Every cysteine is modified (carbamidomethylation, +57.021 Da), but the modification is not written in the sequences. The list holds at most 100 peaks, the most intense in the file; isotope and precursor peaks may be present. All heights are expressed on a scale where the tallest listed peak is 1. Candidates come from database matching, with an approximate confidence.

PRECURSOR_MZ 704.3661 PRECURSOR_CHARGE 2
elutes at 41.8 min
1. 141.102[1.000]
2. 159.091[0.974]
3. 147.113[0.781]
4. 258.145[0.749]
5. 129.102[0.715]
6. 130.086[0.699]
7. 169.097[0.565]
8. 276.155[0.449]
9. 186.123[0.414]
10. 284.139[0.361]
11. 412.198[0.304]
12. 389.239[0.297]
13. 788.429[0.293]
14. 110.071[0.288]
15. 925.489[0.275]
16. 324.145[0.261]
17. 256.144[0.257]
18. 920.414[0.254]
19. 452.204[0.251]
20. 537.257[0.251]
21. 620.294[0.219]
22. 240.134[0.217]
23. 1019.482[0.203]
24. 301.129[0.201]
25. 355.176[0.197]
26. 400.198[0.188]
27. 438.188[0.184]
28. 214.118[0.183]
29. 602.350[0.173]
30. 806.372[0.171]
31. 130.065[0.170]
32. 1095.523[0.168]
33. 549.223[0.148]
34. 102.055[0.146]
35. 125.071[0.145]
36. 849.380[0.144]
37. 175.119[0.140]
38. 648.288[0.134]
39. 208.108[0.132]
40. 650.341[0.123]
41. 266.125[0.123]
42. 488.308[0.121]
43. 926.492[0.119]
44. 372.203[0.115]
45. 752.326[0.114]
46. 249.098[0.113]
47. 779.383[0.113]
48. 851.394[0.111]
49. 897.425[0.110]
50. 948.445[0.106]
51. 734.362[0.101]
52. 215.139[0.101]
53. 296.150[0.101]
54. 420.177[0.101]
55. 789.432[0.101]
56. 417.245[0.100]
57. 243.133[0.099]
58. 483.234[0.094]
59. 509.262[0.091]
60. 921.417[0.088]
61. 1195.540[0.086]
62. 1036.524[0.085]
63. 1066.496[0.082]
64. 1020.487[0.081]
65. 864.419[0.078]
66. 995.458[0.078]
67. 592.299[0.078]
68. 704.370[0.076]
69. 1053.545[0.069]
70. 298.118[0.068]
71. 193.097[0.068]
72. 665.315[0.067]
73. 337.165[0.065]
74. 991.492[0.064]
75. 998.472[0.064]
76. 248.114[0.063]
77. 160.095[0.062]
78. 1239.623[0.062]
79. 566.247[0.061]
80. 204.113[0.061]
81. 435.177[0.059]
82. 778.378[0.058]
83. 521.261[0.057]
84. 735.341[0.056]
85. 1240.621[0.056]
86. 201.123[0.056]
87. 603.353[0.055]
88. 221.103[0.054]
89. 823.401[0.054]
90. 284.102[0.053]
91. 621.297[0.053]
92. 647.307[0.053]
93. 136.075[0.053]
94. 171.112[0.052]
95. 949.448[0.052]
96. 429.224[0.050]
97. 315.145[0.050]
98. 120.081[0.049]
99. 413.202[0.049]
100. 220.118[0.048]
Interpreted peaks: 147.113 y1, 276.155 y2, 389.239 y3, 488.308 y4, 602.350 y5, 788.429 y6, 925.489 y7, 1053.545 y8, 1239.623 y9, 169.097 b2, 355.176 b3, 483.234 b4, 620.294 b5, 806.372 b6, 920.414 b7, 1019.482 b8, 129.102 y1-H2O, 130.086 y1-NH3, 258.145 y2-H2O, 1036.524 y8-NH3, 337.165 b3-H2O, 141.102 a2, 592.299 a5, 778.378 a6, 991.492 a8, 186.123 int. NV-CO, 214.118 int. NV, 215.139 int. LE-CO, 243.133 int. LE, 256.144 int. PW-CO, 266.125 int. QH, 284.139 int. PW, 296.150 int. HW-CO, 301.129 int. WN, 315.145 int. WQ, 324.145 int. HW, 400.198 int. WNV, 412.198 int. PWQ, 438.188 int. HWN, 452.204 int. WQH, 537.257 int. HWNV, 566.247 int. QHWN, 849.380 int. PWQHWN, 102.055 immonium E, 110.071 immonium H, 159.091 immonium W, 160.095 immonium W+i, 413.202 int. PWQ+i, 603.353 y5+i, 621.297 b5+i, 789.432 y6+i, 921.417 b7+i, 926.492 y7+i, 1020.487 b8+i, 1240.621 y9+i
Possible peptides:
- APWQHWNVLEK	0.99
PTMs: none; Calculated monoisotopic mass: 1406.7095 Da; Mass error: +5.8 ppm; Intensity explained: 77%; Cleavages seen: 9 of 10; Protein: Integrin alpha-IIb (ITGA2B, P08514); Residues: 139-149; Organism: Homo sapiens

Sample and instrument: Sample: Homo sapiens. Conditions of this sample: clinical group: histologically normal; time: adult; material: platelets; extract: basic reversed-phase peptide fractionation; method: basic reversed-phase fractionation, LTQ Orbitrap Velos; fraction: 16. Fragmentation was done with HCD.